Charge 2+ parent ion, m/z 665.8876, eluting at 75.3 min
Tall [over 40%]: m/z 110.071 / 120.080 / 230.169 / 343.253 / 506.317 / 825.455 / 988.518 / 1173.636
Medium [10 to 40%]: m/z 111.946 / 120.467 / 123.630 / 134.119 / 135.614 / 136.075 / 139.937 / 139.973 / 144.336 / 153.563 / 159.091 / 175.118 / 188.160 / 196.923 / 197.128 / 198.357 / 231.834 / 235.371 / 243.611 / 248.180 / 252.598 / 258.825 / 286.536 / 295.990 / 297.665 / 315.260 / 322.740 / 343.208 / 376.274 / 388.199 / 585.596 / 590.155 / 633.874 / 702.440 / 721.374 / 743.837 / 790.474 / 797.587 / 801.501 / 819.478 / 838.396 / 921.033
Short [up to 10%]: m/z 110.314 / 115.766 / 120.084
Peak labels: {"175.118": "y1", "825.455": "y8", "988.518": "y9", "343.253": "b1", "506.317": "b2", "702.440": "b4", "801.501": "b5", "315.260": "a1", "136.075": "imm(Y)", "230.169": "cleaved tag"}
Top candidate: [TMT6plex]-LYPVVPGNSR
How sure: confident
Other possibilities: none in contention
Theoretical neutral mass: 1329.7608 Da | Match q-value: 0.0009 | From protein: Cytochrome P450 family 27 subfamily B member 1 (CYP27B1, A0ABI7XA42) | Location: 396-405 | Taxon: Felis catus | Measured neutral mass: 1329.761 Da | Order taken from the database: P3-V4, P6-S9

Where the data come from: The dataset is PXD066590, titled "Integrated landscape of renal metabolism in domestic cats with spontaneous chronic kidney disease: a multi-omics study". The sample derives from Felis catus. Conditions of this sample: material: kidney cortex. Protein cleavage by trypsin. Spectra from Orbitrap Fusion Lumos.